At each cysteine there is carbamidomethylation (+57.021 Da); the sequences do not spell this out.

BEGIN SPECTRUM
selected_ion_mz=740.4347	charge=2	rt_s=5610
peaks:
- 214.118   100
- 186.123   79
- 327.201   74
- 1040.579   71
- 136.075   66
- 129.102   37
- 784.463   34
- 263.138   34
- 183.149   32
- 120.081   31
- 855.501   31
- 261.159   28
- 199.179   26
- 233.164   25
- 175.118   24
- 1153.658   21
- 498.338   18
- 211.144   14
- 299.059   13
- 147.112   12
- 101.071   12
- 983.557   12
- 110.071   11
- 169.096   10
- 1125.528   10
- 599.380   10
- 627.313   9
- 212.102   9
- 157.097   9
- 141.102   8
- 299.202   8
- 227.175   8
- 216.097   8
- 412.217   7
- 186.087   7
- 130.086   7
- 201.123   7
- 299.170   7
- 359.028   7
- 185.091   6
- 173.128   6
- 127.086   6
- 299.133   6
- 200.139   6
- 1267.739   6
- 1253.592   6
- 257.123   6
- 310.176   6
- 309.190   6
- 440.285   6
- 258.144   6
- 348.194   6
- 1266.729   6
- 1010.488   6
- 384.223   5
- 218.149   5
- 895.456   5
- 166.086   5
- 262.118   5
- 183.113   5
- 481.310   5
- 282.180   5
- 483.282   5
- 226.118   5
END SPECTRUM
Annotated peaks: {"y1 +R": 175.118, "y4 +PLL": 498.338, "y5 +T": 599.380, "y7 +GQ": 784.463, "y8 +A": 855.501, "y9 +Q": 983.557, "y10 +G": 1040.579, "y11 +I": 1153.658, "b2 +NV": 214.118, "b3 +L": 327.201, "b4 +I": 440.285, "y4-NH3": 481.310, "y7-NH3²⁺": 384.223, "y9-H2O²⁺": 483.282, "b3-H2O": 309.190, "b3-NH3": 310.176, "a2": 186.123, "int. PL-CO": 183.149, "int. GQ": 186.087, "int. LI-CO": 199.179, "int. PL": 211.144, "int. LI": 227.175, "int. GQA": 257.123, "int. IGQ": 299.170, "imm(Q)": 101.071}
Candidates: {"NVLIGQAGQTPLLR": "99%"}
Precursor error: -1.4 ppm
Matched intensity: 57%
Precursor neutral mass: 1478.855 Da

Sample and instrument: The digestion used trypsin. Measured on Q Exactive (HCD).